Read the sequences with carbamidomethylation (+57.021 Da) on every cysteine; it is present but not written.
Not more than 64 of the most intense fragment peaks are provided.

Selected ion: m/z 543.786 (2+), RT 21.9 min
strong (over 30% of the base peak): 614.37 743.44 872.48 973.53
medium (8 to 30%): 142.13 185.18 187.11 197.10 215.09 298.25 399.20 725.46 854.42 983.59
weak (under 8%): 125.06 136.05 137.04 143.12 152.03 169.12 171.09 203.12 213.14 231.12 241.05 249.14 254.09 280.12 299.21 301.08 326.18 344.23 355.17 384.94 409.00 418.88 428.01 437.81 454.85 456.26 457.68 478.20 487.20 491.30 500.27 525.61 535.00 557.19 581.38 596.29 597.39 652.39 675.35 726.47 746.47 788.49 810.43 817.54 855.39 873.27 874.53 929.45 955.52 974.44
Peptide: LTEENTTLR[+10.0083]
Probability: 0.99
PTMs: a heavy SILAC label on R9 | Molecular formula: C38[13C]6H77N9[15N]4O18 | Matched intensity: 63% | Cleavages seen: 8 of 8 | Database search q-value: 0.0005 | Protein: Retrotransposon-derived protein PEG10 (PEG10, Q86TG7) | Residues: 37-45 | Species: Homo sapiens | Order taken from the database: none
Peaks accounted for:
y1+ +R[+10.0083]	185.18
y2+ +L	298.25
y3+ +T	399.20
y4+ +T	500.27
y5+ +N	614.37
y6+ +E	743.44
y7+ +E	872.48
y8+ +T	973.53
b2+ +LT	215.09
b3+ +E	344.23
y5-H2O+	596.29
y6-H2O+	725.46
y7-H2O+	854.42
y8-H2O+	955.52
b2-H2O+	197.10
b3-H2O+	326.18
a2+	187.11
a8+	874.53
y8+ iso1	974.44

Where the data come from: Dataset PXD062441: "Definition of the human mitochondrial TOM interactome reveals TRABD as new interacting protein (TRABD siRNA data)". Organism of origin: Homo sapiens. Recorded for this sample: strain: HEK293 Flp-In T-REx; material: whole cell lysate; medium: SILAC DMEM high glucose with 10% dialyzed FBS; time: 72 h after siRNA transfection; silac mix: TRABD siRNA versus non-targeting siRNA. Proteolysis: trypsin. How were the spectra acquired? On Orbitrap Ascend, using HCD. Fragment masses are of low resolution, good to about 0.5 m/z.